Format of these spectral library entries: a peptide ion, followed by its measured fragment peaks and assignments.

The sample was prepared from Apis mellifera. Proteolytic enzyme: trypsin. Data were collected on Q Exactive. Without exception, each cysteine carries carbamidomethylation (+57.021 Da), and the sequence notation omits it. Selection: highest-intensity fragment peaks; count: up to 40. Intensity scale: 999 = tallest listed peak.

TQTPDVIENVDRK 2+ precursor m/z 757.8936
110.072	73	?
119.082	112	?
129.102	260	y1-H2O
130.086	77	y1-NH3
133.061	135	?
136.076	77	?
145.096	58	?
147.113	110	y1
175.119	317	?
200.757	257	?
203.102	115	?
213.087	161	b2-NH3
230.113	393	b2
231.097	109	?
244.167	168	?
276.064	108	?
303.213	114	y2
314.135	49	b3-NH3
331.161	123	b3
345.225	212	?
482.307	167	?
592.816	118	y10^2
716.350	61	?
740.323	51	?
760.386	131	y6
845.384	180	?
873.479	247	y7
901.426	52	?
916.424	205	?
972.553	301	y8
981.466	61	?
1029.529	564	?
1044.489	60	?
1045.482	65	?
1056.512	124	?
1087.549	53	?
1174.525	62	?
1184.626	999	y10
1285.660	156	y11
1286.688	52	?
Assignment confidence: 99%

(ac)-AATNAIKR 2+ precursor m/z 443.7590
110.072	115	?
114.055	83	b1
119.082	157	?
129.102	444	?
136.076	74	?
141.102	81	?
143.118	115	?
145.097	105	internal AT-CO
147.113	117	?
155.081	99	internal AT-H2O
173.092	122	internal AT
175.119	518	y1
185.092	246	b2
199.108	73	?
201.087	75	?
216.098	77	internal TN
235.118	133	?
268.129	79	b3-H2O
303.214	163	y2
341.146	126	?
373.208	154	?
404.223	104	?
416.246	102	?
416.298	164	y3
421.255	132	?
431.261	85	?
487.334	528	y4
519.288	78	?
558.313	213	?
573.264	119	?
584.352	270	y5-NH3
601.377	999	y5
616.331	305	?
617.298	172	?
655.368	519	?
685.397	165	y6-NH3
702.425	929	y6
712.416	75	?
755.437	156	?
773.463	452	y7
Assignment confidence: 99%